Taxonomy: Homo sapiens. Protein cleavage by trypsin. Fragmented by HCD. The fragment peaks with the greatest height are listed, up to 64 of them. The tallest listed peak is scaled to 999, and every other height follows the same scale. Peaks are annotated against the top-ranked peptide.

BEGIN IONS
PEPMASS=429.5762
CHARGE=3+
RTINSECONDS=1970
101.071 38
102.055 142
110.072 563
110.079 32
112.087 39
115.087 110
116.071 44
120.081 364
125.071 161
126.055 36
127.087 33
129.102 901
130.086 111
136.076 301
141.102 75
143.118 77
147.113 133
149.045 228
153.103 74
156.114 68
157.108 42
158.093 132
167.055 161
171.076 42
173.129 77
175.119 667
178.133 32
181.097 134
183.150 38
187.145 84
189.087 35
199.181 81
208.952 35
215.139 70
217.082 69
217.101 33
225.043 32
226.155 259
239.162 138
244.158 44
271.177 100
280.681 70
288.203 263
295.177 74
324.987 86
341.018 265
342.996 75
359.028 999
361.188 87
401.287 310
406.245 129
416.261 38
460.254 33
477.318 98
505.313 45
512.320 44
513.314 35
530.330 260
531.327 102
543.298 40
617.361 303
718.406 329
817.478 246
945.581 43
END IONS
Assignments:
ion	m/z
y_1 +R	175.119
y_2 +L	288.203
y_3 +L	401.287
y_4 +E	530.330
y_5 +S	617.361
y_6 +T	718.406
y_7 +V	817.478
y_8 +K	945.581
y_1-H2O	157.108
y_1-NH3	158.093
y_2-NH3	271.177
y_4-H2O	512.320
b_2-CH4SO	181.097
b_4-CH4SO	406.245
b_5-CH4SO	505.313
a_2	217.101
immonium E	102.055
immonium R-NH3	112.087
Assignment: M(+15.99)PPKVTSELLR (prob. 99%)
Modified residues: oxidation on M1
Elemental formula: C56H99N15O17S
Matched intensity: 33%
Species: Homo sapiens
Measured neutral mass: 1285.707 Da
Stretches of unproven order: M1-P3